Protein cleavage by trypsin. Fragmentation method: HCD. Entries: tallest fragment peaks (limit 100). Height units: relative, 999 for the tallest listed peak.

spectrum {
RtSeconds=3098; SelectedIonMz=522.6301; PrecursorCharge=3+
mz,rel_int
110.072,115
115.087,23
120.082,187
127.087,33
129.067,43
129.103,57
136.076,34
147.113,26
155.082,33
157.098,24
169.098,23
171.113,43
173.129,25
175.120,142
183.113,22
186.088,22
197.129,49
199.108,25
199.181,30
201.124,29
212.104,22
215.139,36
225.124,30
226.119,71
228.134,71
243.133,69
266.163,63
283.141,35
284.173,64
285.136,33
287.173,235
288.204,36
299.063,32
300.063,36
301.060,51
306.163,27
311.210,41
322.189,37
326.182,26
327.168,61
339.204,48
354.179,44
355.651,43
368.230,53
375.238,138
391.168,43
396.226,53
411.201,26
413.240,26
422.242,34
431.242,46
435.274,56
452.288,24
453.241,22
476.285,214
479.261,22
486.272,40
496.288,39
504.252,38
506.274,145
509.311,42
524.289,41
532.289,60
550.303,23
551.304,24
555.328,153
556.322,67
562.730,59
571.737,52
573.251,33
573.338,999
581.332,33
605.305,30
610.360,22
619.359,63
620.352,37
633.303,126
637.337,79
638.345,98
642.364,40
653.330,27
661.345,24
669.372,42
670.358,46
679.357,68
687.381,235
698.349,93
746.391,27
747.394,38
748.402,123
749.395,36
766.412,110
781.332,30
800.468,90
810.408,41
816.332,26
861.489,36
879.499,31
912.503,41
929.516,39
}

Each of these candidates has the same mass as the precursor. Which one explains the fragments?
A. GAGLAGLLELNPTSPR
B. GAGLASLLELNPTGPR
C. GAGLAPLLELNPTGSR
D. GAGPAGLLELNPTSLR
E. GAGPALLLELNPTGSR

Choose D, GAGPAGLLELNPTSLR. Looking at matched b and y ions, we get 3 for A, 4 for B, 4 for C, 17 for D and 7 for E.

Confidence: 99%
Assignments: internal GP-CO at 127.087, b(2)+ at 129.067, internal GP at 155.082, internal PA at 169.098, internal GL at 171.113, internal SL-CO at 173.129, y(1)+ at 175.120, internal SL-H2O at 183.113, b(3)+ at 186.088, internal PT at 199.108, internal SL at 201.124, internal NP at 212.104, internal LE-CO at 215.139, internal LE-H2O at 225.124, internal AGP at 226.119, internal LN at 228.134, internal LE at 243.133, b(4)+ at 283.141, y(5)++ at 287.173, y(2)+ at 288.204, a(5)+ at 326.182, internal PAGL at 339.204, b(5)+ at 354.179, y(3)+ at 375.238, b(6)+ at 411.201, internal GLLE at 413.240, internal PAGLL at 452.288, y(4)+ at 476.285, a(7)+ at 496.288, b(7)-H2O+ at 506.274, b(7)+ at 524.289, y(5)-H2O+ at 555.328, y(5)+ at 573.338, internal PAGLLE at 581.332, b(8)-H2O+ at 619.359, y(6)-H2O+ at 669.372, y(6)-NH3+ at 670.358, y(6)+ at 687.381, b(9)-H2O+ at 748.402, b(9)+ at 766.412, y(7)+ at 800.468, b(10)-H2O+ at 861.489, b(10)+ at 879.499, y(8)+ at 929.516